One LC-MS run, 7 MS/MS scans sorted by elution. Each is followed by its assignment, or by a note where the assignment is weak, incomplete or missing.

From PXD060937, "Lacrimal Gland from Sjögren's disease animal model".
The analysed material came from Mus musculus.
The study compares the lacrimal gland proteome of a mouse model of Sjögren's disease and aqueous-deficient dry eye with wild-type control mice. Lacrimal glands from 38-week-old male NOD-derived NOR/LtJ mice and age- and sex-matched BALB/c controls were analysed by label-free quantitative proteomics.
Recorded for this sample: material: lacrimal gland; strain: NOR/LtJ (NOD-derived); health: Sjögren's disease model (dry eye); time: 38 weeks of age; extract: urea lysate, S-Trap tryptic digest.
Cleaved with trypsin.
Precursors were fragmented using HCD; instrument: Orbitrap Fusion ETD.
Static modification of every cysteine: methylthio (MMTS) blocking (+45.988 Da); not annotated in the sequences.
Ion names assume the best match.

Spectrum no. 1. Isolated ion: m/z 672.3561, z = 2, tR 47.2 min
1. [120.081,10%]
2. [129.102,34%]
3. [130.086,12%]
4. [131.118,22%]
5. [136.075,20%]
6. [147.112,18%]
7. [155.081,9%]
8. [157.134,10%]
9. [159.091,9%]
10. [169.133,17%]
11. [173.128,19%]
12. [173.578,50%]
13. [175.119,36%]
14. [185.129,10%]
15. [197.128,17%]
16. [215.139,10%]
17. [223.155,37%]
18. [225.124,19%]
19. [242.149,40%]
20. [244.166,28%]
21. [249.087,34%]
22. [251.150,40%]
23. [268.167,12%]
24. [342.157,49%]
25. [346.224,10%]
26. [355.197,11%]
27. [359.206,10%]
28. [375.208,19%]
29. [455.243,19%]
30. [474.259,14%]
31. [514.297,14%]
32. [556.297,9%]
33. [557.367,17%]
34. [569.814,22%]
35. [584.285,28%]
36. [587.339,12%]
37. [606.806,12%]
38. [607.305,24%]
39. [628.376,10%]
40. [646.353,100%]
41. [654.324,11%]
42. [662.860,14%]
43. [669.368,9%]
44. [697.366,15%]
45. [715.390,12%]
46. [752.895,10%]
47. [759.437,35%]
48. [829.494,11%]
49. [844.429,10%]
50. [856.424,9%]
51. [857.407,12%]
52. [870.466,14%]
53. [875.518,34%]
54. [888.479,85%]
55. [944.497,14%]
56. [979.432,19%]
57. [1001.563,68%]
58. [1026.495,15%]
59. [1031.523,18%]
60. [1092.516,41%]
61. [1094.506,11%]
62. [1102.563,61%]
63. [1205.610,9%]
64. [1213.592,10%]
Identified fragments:
- 147.112: y1
- 244.166: y2
- 474.259: y4
- 587.339: y5
- 944.497: y8
- 1031.523: y9
- 1102.563: y10
- 242.149: b2
- 870.466: b8
- 129.102: y1-H2O
- 130.086: y1-NH3
- 355.197: y3-H2O
- 1213.592: y11-NH3
- 606.806: y11-H2O 2+
- 607.305: y11-NH3 2+
- 225.124: b2-NH3
What it could be:
* LQASDELLTEPK | very high
Further peaks fit a co-eluting peptide: FGHLEIPSTVSR (2+, m/z 671.86): y1 175.119, b3 342.157, b4 455.243, b5 584.285, y6 646.353, b6 697.366, y7 759.437, y8 888.479, y9 1001.563

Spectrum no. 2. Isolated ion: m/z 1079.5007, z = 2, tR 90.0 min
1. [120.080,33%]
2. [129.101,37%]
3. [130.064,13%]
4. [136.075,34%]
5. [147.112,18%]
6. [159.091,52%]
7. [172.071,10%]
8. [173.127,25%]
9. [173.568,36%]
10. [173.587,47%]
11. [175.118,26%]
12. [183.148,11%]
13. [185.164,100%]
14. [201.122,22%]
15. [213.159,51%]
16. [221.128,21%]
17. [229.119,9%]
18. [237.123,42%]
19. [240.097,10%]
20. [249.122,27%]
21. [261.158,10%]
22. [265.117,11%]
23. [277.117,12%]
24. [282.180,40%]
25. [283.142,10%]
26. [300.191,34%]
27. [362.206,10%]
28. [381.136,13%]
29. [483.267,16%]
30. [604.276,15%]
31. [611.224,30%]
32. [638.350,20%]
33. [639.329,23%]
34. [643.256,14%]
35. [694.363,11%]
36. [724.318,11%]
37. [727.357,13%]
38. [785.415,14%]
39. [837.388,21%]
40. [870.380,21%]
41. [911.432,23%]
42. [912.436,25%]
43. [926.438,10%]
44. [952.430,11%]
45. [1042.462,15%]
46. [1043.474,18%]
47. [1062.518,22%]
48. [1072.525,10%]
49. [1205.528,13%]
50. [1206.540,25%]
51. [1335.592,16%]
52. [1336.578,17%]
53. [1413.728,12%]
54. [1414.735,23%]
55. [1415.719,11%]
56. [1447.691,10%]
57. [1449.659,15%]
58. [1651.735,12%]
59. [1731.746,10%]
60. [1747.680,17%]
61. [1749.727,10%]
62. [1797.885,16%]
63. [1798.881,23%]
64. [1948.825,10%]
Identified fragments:
- 175.118: y1
- 639.329: y5
- 911.432: y8
- 1042.462: y9
- 1205.528: y10
- 1447.691: y12
- 249.122: b2
- 362.206: b3
- 837.388: y7-NH3
- 221.128: a2
- 120.080: imm(F)
- 136.075: imm(Y)
- 912.436: y8 13C
- 1043.474: y9 13C
What it could be:
* TFIFSDLEYMGQSPGFYR | high

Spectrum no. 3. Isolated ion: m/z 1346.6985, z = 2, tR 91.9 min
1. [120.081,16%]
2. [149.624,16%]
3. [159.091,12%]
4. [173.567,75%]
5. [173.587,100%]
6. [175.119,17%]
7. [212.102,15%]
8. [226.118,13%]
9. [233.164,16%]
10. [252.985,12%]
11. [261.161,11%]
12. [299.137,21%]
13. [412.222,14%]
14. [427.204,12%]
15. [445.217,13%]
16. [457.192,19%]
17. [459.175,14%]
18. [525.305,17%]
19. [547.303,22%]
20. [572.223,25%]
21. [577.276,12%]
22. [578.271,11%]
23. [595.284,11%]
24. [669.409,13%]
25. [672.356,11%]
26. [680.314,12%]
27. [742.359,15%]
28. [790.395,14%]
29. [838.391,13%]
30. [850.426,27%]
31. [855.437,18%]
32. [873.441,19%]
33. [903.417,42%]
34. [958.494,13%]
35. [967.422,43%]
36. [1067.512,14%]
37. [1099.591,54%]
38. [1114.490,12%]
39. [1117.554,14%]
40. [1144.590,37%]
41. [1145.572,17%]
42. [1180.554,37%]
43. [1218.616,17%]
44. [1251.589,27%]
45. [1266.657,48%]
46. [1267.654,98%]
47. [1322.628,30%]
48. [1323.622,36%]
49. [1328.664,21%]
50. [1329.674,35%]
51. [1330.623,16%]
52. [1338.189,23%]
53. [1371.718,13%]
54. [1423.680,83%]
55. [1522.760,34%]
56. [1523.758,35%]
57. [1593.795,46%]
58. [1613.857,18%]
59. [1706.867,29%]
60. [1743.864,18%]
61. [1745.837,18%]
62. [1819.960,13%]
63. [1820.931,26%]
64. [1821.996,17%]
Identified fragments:
- 547.303: y5
- 850.426: y8
- 1180.554: y11
- 1251.589: y12
- 1322.628: y13
- 1423.680: y14
- 1522.760: y15
- 1593.795: y16
- 1706.867: y17
- 1819.960: y18
- 261.161: b2
- 873.441: b8
- 958.494: y19-NH3 2+
- 742.359: b7-H2O
- 855.437: b8-H2O
- 233.164: a2
- 1338.189: parent-NH3 2+
- 299.137: internal-SNP
- 412.222: internal-ISNP
- 525.305: internal-PNSII
- 120.081: imm(F)
- 1323.622: y13 13C
- 1523.758: y15 13C
What it could be:
* FISNPNSIILAVTAANTDMATSEALK | high

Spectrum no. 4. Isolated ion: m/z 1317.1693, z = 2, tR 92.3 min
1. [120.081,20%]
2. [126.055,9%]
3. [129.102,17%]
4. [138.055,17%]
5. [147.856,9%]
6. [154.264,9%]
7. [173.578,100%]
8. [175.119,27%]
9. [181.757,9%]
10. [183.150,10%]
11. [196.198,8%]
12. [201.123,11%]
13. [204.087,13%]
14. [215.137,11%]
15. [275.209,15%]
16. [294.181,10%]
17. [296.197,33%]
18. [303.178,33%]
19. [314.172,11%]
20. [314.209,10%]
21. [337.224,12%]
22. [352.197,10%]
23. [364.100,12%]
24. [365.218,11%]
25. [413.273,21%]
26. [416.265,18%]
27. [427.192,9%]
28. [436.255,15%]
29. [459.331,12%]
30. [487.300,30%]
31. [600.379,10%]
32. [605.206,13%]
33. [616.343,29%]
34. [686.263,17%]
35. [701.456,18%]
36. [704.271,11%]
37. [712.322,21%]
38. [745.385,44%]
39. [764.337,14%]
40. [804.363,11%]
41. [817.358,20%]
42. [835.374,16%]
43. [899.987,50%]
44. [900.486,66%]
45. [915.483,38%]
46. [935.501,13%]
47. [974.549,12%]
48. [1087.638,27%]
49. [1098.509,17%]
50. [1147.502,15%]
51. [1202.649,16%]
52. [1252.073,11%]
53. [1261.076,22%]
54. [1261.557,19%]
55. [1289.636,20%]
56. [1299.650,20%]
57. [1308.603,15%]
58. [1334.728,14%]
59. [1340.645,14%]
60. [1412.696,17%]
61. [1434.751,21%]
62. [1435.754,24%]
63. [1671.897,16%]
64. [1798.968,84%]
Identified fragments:
- 275.209: y2
- 459.331: y4
- 701.456: y6
- 974.549: y9
- 1087.638: y10
- 1202.649: y11
- 1434.751: y13
- 1798.968: y17
- 899.987: y17 2+
- 935.501: y18 2+
- 201.123: b2
- 314.209: b3
- 413.273: b4
- 764.337: b7
- 835.374: b8
- 129.102: y1-H2O
- 296.197: b3-H2O
- 817.358: b8-H2O
- 314.172: internal-LEA
- 364.100: internal-VCD
- 365.218: internal-PGPI
- 900.486: y17 2+ 13C
- 1435.754: y13 13C
What it could be:
* LSLVCDSAPGPITMDLTGDLEALKK | very high

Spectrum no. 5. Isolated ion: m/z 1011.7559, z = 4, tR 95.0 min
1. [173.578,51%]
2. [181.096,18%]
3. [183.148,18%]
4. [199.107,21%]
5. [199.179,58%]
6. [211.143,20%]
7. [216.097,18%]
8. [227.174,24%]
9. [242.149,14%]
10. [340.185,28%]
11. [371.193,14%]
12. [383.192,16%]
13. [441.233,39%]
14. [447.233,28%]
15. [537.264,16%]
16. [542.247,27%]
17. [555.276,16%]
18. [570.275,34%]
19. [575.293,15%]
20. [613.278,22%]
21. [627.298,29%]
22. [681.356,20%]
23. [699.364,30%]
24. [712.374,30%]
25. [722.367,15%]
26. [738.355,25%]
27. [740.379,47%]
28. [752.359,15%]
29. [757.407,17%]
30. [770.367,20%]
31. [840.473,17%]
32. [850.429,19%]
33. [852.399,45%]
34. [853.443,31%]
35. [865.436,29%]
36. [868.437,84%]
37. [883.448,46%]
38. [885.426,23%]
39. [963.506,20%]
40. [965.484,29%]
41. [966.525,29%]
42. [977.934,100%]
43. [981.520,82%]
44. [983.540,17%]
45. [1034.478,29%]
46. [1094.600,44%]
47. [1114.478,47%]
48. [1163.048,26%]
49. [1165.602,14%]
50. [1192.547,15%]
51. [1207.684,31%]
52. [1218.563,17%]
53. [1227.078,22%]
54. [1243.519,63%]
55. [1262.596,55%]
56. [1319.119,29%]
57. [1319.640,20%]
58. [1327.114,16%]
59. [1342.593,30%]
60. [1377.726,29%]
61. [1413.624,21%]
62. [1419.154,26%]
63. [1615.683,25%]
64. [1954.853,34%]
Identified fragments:
- 447.233: y3
- 575.293: y4
- 738.355: y5
- 852.399: y6
- 965.484: y7
- 1114.478: y8
- 1243.519: y9
- 1342.593: y10
- 1413.624: y11
- 1615.683: y13
- 1954.853: y16
- 977.934: y16 2+
- 1034.478: y17 2+
- 1192.547: y20 2+
- 1327.114: y23 2+
- 1419.154: y25 2+
- 227.174: b2
- 1094.600: b10
- 1207.684: b11
- 199.179: a2
- 340.185: internal-PLE
- 371.193: internal-PTAT
- 383.192: internal-PSPT
- 441.233: internal-PTLE
- 542.247: internal-PLESD
- 555.276: internal-PSPTAT
- 570.275: internal-PTLEE
- 613.278: internal-PLESDA
- 627.298: internal-PTLEEG
What it could be:
* IIPTLEEGLQLPSPTATSQLPLESDAVECLNYQHYK | high

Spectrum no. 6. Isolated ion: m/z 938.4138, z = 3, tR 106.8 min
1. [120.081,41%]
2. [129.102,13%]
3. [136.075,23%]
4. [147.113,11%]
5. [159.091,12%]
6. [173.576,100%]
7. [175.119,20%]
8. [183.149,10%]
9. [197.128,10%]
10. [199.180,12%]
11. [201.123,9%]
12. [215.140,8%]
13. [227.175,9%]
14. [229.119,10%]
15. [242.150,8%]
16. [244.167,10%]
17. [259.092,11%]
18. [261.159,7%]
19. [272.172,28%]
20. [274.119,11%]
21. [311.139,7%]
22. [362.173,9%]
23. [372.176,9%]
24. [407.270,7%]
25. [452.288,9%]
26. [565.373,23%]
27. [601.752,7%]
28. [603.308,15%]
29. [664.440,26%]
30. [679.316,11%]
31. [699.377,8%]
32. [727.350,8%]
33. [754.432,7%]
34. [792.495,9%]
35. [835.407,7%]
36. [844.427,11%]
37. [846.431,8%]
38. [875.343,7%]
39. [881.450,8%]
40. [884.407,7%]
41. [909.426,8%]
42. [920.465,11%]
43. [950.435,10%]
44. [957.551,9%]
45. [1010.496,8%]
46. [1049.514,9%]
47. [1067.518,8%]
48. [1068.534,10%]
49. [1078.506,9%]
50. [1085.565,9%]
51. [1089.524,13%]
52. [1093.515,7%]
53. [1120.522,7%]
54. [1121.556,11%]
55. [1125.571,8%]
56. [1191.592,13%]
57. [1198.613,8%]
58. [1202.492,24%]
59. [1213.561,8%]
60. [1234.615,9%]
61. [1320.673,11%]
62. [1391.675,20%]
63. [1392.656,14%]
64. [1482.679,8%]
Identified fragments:
- 175.119: y1
- 875.343: y7
- 1202.492: y10
- 601.752: y10 2+
- 274.119: a2
- 120.081: imm(F)
- 136.075: imm(Y)
- 159.091: imm(W)
What it could be:
* DWSFYILAHTEFTPTETDTYACR | low

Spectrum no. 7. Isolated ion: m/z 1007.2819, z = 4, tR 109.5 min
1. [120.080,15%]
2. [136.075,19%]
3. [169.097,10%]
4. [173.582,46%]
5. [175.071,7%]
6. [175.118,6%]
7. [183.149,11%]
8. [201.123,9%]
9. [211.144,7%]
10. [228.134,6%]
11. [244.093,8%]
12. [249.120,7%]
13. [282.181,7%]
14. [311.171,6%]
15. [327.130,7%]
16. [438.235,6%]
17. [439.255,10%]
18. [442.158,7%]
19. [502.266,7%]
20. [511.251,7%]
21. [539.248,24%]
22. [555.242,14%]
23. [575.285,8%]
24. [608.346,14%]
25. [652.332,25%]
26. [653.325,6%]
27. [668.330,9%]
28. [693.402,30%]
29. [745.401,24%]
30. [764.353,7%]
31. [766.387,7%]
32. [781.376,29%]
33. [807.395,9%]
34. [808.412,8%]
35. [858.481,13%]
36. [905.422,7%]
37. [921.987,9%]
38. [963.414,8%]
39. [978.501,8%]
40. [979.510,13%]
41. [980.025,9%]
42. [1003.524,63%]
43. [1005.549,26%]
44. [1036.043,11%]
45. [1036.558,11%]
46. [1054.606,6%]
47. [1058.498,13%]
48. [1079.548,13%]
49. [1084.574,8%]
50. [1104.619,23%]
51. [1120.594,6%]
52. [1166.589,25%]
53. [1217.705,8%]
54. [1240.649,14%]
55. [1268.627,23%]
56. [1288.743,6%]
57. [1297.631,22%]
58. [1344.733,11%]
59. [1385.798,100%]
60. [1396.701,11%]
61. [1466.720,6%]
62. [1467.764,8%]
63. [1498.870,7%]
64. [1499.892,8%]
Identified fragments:
- 438.235: y4
- 608.346: y6
- 745.401: y7
- 858.481: y8
- 1005.549: y9
- 1104.619: y10
- 1217.705: y11
- 1288.743: y12
- 1385.798: y13
- 693.402: y13 2+
- 1498.870: y14
- 979.510: y19 2+
- 175.071: b2
- 1058.498: b10
- 1268.627: b12
- 978.501: b18 2+
- 1396.701: b27-NH3 2+
- 244.093: internal-GDA
- 282.181: internal-LPA
- 575.285: internal-PLSYN
- 120.080: imm(F)
- 136.075: imm(Y)
What it could be:
* SSGQENADLRPLPLSYNLLDGDATLPAIVFLHGLFGSK | high